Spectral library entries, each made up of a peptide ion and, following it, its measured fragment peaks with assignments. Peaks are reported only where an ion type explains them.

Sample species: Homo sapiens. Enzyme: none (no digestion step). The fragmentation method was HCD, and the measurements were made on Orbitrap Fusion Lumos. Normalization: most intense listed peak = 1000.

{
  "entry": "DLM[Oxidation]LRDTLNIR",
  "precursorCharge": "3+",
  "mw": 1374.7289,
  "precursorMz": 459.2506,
  "data": {"175.119": [140, "y1"], "201.123": [960, "a2"], "229.118": [127, "b2"], "288.203": [53, "y2"], "376.154": [41, "b3"], "385.220": [51, "y3-17"], "402.247": [239, "y3"], "437.918": [78, "precursor-64(3+)"], "444.256": [141, "y7(2+)"], "500.799": [610, "y8(2+)"], "515.330": [83, "y4"], "532.255": [41, "internal M[Oxidation]LRD"], "542.317": [944, "y9-64(2+)"], "565.312": [49, "y9-18(2+)"], "565.807": [59, "y9-17(2+)"], "574.316": [1000, "y9(2+)"], "598.860": [41, "y10-64(2+)"], "599.359": [50, "y10-64(2+) M+1"], "616.378": [96, "y5"], "630.859": [65, "y10(2+)"], "731.405": [135, "y6"], "843.405": [39, "b7-18"], "861.418": [47, "b7"], "870.479": [41, "y7-17"]}
}
Probability correct: 99%

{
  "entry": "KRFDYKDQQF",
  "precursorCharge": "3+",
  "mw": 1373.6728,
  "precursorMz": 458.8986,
  "data": {"120.081": [1000, "F immonium"], "136.076": [341, "Y immonium"], "166.086": [579, "y1"], "244.129": [103, "internal KD"], "265.639": [346, "b4-17(2+)"], "268.176": [141, "b2-17"], "277.119": [195, "y2-17"], "453.227": [113, "precursor-17(3+)"], "468.241": [281, "b7-18(2+)"], "468.734": [191, "b7-17(2+)"], "477.247": [204, "b7(2+)"], "530.273": [313, "b4-17"], "532.763": [306, "b8-17(2+)"], "541.274": [441, "b8(2+)"], "547.298": [294, "b4"], "596.792": [170, "b9-17(2+)"], "597.291": [177, "b9-17(2+) M+1"], "605.303": [101, "b9(2+)"], "605.802": [103, "b9(2+) M+1"], "615.283": [85, "y9-17(2+)"], "648.301": [96, "y5-17"], "692.351": [84, "b5-18"], "693.334": [190, "b5-17"], "710.363": [175, "b5"], "838.460": [105, "b6"]}
}
Probability correct: 99%

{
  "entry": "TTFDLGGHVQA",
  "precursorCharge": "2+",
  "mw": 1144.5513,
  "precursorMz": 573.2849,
  "data": {"110.071": [70, "H immonium"], "120.081": [484, "F immonium"], "175.108": [729, "a2"], "185.092": [226, "b2-18"], "200.103": [76, "y2-18"], "201.087": [68, "y2-17"], "203.103": [667, "b2"], "218.113": [67, "y2"], "221.129": [160, "internal TF-28"], "228.134": [139, "internal VQ"], "235.108": [103, "internal FD-28"], "237.135": [67, "internal HV"], "249.124": [59, "internal TF"], "252.109": [154, "internal GGH"], "263.103": [183, "internal FD"], "332.161": [145, "b3-18"], "351.178": [224, "internal GGHV"], "364.151": [95, "internal TFD"], "365.194": [73, "internal HVQ"], "447.187": [70, "b4-18"], "454.242": [120, "y4"], "465.198": [162, "b4"], "511.263": [102, "y5"], "568.284": [598, "y6"], "664.344": [57, "y7-17"], "681.369": [510, "y7"], "779.370": [70, "y8-17"], "796.395": [636, "y8"], "926.442": [79, "y9-17"], "943.464": [1000, "y9"], "1044.512": [59, "y10"]}
}
Probability correct: 99%